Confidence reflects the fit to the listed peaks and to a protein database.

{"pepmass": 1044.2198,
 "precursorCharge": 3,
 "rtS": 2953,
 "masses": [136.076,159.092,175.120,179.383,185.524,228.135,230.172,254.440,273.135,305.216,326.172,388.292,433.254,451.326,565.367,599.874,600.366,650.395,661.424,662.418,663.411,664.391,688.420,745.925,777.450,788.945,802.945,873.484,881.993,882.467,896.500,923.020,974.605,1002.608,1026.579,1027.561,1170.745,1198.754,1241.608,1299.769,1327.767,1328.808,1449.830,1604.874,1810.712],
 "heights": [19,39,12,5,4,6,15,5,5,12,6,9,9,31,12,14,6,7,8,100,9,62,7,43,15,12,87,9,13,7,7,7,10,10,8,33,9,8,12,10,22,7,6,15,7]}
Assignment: (+304.21)-LRPISMPVEYNWVGDYEDPNK(+304.21) - 99%
Modifications: a TMTpro tag on the N-terminus and a TMTpro tag on K21
Error: +9.1 ppm
Explained intensity: 68%
From protein: Connector enhancer of kinase suppressor of ras 2 (Cnksr2, Q80YA9)
Position in protein: 437-457
Protein's organism: Mus musculus
Precursor neutral mass: 3129.638 Da
Assignments: 451.326 y1, 565.367 y2, 662.418 y3, 777.450 y4, 1241.608 y8, 1002.608 b6, 1198.754 b8, 599.874 b8^2+, 1327.767 b9, 664.391 b9^2+, 745.925 b10^2+, 1604.874 b11, 802.945 b11^2+, 1170.745 a8, 326.172 int(PVE), 136.076 imm(Y), 159.092 imm(W), 305.216 tag ion

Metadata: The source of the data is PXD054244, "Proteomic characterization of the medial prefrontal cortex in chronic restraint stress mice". Derived from Mus musculus. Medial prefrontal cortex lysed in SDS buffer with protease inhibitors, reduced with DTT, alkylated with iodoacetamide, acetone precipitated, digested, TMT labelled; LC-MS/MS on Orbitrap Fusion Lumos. Sample conditions: material: medial prefrontal cortex. The proteins had been digested by trypsin. Which instrument? Orbitrap Fusion Lumos.